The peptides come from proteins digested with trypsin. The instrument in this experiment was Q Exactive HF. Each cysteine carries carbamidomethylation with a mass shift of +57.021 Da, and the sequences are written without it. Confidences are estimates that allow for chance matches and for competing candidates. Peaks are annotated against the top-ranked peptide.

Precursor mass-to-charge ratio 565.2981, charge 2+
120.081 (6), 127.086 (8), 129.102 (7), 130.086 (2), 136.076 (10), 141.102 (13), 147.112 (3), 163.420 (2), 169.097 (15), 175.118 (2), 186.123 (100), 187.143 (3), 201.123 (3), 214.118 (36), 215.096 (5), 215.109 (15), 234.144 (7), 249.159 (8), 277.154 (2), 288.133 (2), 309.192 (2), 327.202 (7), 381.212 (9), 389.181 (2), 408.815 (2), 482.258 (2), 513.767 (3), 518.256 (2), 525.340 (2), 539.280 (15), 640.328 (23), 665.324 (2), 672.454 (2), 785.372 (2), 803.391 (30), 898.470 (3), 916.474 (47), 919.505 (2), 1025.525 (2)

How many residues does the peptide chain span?
The peptide has 10 residues.

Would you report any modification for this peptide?
No.

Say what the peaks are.
186.123 a2; 916.474 y8; 214.118 b2; 803.391 y7; 640.328 y6; 539.280 y5; 136.076 immonium Y; 381.212 y3; 249.159 LY-CO internal; 327.202 b3; 234.144 y2; 129.102 y1-H2O; 120.081 immonium F; 147.112 y1; 898.470 y8-H2O; 130.086 y1-NH3; 309.192 b3-H2O; 277.154 LY internal; 482.258 y4

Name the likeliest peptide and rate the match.
NVLYTGTFSK
Confidence in the match: confident, 99%
Also possible: none

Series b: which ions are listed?
b2 and b3.

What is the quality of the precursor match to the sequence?
Calculation gives m/z 565.2980, hence an error of +0.1 ppm.

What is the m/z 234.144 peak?
The signal at m/z 234.144 is annotated y2: the last 2 residues (SK), charge 1+.

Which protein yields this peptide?
Histidinol-phosphate aminotransferase (hisC, B9LA41, Nautilia profundicola), residues 212 to 221.